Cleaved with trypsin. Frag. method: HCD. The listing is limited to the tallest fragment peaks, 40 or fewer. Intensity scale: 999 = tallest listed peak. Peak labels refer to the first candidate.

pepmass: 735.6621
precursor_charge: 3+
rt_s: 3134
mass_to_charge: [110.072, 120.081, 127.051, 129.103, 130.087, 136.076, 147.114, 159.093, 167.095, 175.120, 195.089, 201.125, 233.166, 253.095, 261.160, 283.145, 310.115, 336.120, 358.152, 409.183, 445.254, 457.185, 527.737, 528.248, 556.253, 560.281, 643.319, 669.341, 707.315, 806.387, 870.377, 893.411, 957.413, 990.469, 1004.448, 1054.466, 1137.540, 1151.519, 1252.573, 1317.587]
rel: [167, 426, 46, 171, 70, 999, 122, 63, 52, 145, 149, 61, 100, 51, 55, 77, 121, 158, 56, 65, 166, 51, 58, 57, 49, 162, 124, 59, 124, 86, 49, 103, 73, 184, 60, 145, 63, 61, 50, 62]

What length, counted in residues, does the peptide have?
Its length is 19 residues.

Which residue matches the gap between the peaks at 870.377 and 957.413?
The observed gap, 87.036, agrees with the residue mass of serine (S), 87.032.

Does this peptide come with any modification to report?
Yes; oxidation on M14.

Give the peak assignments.
y(1) (175.120), y(4) (445.254), y(5) (560.281), y(6) (707.315), y(7) (870.377), y(8) (957.413), y(9) (1054.466), y(9)++ (527.737), b(3) (336.120), b(9) (1004.448), b(10) (1151.519), y(6)-CH4SO (643.319), y(7)-CH4SO (806.387), y(8)-CH4SO (893.411), y(9)-CH4SO (990.469), y(10)-CH4SO (1137.540), b(12)-H2O (1317.587), GH internal (195.089), FL-CO internal (233.166), HD internal (253.095), FL internal (261.160), GHD internal (310.115), VGHD internal (409.183), GHDF internal (457.185), imm(H) (110.072), imm(F) (120.081), imm(Y) (136.076)

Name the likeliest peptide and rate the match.
1. GDYFLVGHDFPSYM[+15.9949]DAQAR: 99%

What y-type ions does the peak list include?
y1, y4, y5, y6, y7, y8 and y9.

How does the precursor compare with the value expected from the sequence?
Theoretical m/z 735.6617; mass error +0.5 ppm.

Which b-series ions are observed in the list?
b3, b9 and b10.